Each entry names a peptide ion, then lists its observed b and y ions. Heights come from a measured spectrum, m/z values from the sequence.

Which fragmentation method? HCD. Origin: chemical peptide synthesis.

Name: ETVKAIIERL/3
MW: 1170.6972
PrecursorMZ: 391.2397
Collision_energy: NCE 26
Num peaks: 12
132.102 2 y1
265.668 10 y4 2+
288.203 9 y2
417.246 82 y3
421.777 11 y7 2+
471.311 5 y8 2+
521.835 3 y9 2+
529.298 3 b5
530.330 100 y4
642.382 3 b6
643.414 9 y5
714.451 13 y6

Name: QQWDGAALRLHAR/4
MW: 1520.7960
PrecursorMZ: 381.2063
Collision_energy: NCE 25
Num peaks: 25
175.119 6 y1
192.111 1 y3 2+
246.156 4 y2
255.833 2 y6 3+
257.124 3 b2
279.512 14 y7 3+
303.191 7 y8 3+
322.198 8 y9 3+
326.704 6 y5 2+
360.540 6 y10 3+
383.215 2 y3
383.246 31 y6 2+
418.764 100 y7 2+
422.567 1 y11 3+
426.223 1 b11 3+
443.204 1 b3
454.283 26 y8 2+
465.253 1 y12 3+
482.794 42 y9 2+
496.299 2 y4
540.307 25 y10 2+
558.231 2 b4
615.252 6 b5
633.347 1 y11 2+
686.289 1 b6

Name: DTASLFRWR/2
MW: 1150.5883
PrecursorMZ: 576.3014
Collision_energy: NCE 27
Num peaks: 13
175.119 11 y1
217.082 4 b2
288.119 1 b3
361.198 4 y2
375.151 3 b4
432.746 2 y6 2+
468.264 4 y7 2+
518.788 100 y8 2+
664.368 2 y4
777.452 1 y5
791.405 5 b7
864.484 2 y6
977.484 5 b8

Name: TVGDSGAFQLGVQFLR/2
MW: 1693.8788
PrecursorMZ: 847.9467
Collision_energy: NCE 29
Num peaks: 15
175.119 64 y1
201.123 65 b2
258.145 20 b3
288.203 11 y2
373.172 15 b4
435.271 18 y3
563.330 40 y4
719.420 100 y6
832.504 53 y7
960.562 39 y8
1107.631 60 y9
1178.668 26 y10
1235.690 35 y11
1322.722 19 y12
1494.770 30 y14

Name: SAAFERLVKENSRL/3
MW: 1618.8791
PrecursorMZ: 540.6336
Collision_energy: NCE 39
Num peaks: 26
132.102 3 y1
159.076 100 b2
230.114 15 b3
288.203 3 y2
331.666 1 b6 2+
373.711 5 y6 2+
375.235 8 y3
423.246 1 y7 2+
479.788 1 y8 2+
489.278 30 y4
501.790 5 b9 2+
557.838 19 y9 2+
566.311 7 b10 2+
618.321 40 y5
622.359 20 y10 2+
662.326 13 b6
666.849 9 b12 2+
695.894 55 y11 2+
731.412 99 y12 2+
746.416 31 y6
766.931 17 y13 2+
775.410 6 b7
845.484 18 y7
874.478 3 b8
958.568 9 y8
1002.573 1 b9

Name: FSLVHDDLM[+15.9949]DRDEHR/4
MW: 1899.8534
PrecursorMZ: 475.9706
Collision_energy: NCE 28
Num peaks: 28
175.119 6 y1
221.114 1 y3 2+
235.108 7 b2
292.663 1 b5 2+
312.178 8 y2
348.192 1 b3
350.177 1 b6 2+
356.678 3 y5 2+
363.170 1 y8 3+
407.690 1 b7 2+
414.191 1 y6 2+
441.220 2 y3
447.260 1 b4
485.541 43 y11 3+
487.709 1 y7 2+
518.564 25 y12 3+
530.568 1 b13 3+
544.251 6 y8 2+
556.258 30 y13 3+
585.269 100 y14 3+
601.765 5 y9 2+
659.278 15 y10 2+
712.349 1 y5
727.807 18 y11 2+
730.827 1 b12 2+
777.342 6 y12 2+
795.349 1 b13 2+
814.373 1 b7

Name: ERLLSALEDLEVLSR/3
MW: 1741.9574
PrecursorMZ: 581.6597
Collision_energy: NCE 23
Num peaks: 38
175.119 7 y1
188.121 1 y3 2+
237.655 2 y4 2+
262.151 37 y2
286.151 1 b2
302.177 2 y5 2+
335.698 6 b6 2+
358.719 7 y6 2+
375.235 48 y3
392.240 12 b7 2+
399.235 1 b3
416.232 4 y7 2+
456.761 13 b8 2+
474.303 71 y4
480.753 5 y8 2+
512.319 10 b4
514.275 41 b9 2+
537.295 5 y9 2+
570.817 19 b10 2+
572.814 1 y10 2+
599.351 6 b5
603.346 100 y5
635.338 26 b11 2+
670.388 46 b6
672.872 1 y12 2+
684.872 13 b12 2+
716.430 21 y6
741.414 2 b13 2+
783.472 36 b7
784.930 1 b14 2+
831.457 41 y7
912.515 15 b8
960.500 21 y8
1027.542 44 b9
1073.584 1 y9
1140.626 6 b10
1269.668 6 b11
1368.737 1 b12

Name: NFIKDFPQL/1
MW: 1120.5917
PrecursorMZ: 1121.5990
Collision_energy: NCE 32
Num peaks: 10
260.160 7 y2
262.119 100 b2
357.213 61 y3
375.203 63 b3
504.282 41 y4
618.325 89 b5
747.404 46 y6
765.393 95 b6
860.488 13 y7
862.446 8 b7

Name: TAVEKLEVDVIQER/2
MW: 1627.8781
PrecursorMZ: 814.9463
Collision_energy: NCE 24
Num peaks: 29
173.092 16 b2
175.119 12 y1
272.160 23 b3
304.162 7 y2
401.203 41 b4
432.220 23 y3
529.298 22 b5
545.304 19 y4
599.340 4 b11 2+
614.848 44 y10 2+
642.382 63 b6
644.373 36 y5
679.370 47 y11 2+
728.904 45 y12 2+
759.400 49 y6
764.422 10 y13 2+
771.425 36 b7
858.468 53 y7
870.493 26 b8
985.520 23 b9
987.511 100 y8
1084.589 7 b10
1100.595 98 y9
1197.672 10 b11
1228.690 23 y10
1325.731 3 b12
1357.732 19 y11
1454.774 4 b13
1456.801 4 y12

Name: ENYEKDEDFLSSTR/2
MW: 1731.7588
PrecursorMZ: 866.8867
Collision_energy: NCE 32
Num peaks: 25
175.119 10 y1
244.093 53 b2
276.167 5 y2
363.199 13 y3
407.156 21 b3
450.231 33 y4
536.199 5 b4
563.315 19 y5
599.291 25 y10 2+
663.812 7 y11 2+
710.383 52 y6
745.344 22 y12 2+
779.321 6 b6
802.365 12 y13 2+
825.410 29 y7
908.363 3 b7
954.453 44 y8
1023.390 5 b8
1069.480 100 y9
1170.459 1 b9
1197.575 57 y10
1283.543 1 b10
1326.617 31 y11
1370.575 1 b11
1489.681 9 y12

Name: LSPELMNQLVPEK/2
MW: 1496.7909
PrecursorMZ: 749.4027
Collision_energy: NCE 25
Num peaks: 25
147.113 2 y1
201.123 3 b2
276.155 1 y2
373.208 54 y3
427.219 2 b4
472.277 7 y4
536.297 1 y9 2+
540.303 2 b5
585.361 1 y5
600.818 1 y10 2+
649.345 100 y11 2+
671.343 1 b6
692.861 5 y12 2+
713.419 1 y6
785.386 1 b7
827.462 5 y7
913.445 2 b8
958.503 7 y8
1026.529 3 b9
1071.587 7 y9
1125.597 9 b10
1200.629 2 y10
1297.682 6 y11
1351.693 1 b12
1384.714 1 y12

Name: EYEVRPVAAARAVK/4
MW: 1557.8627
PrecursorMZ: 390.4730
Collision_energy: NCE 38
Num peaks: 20
147.113 100 y1
246.181 9 y2
272.682 3 y5 2+
293.113 7 b2
308.200 13 y6 2+
317.218 11 y3
343.719 15 y7 2+
346.889 15 y10 3+
379.912 17 y11 3+
422.926 5 y12 3+
441.780 10 y9 2+
473.319 14 y4
519.830 13 y10 2+
544.357 46 y5
569.364 30 y11 2+
615.394 83 y6
633.886 17 y12 2+
686.431 75 y7
785.499 16 y8
882.552 12 y9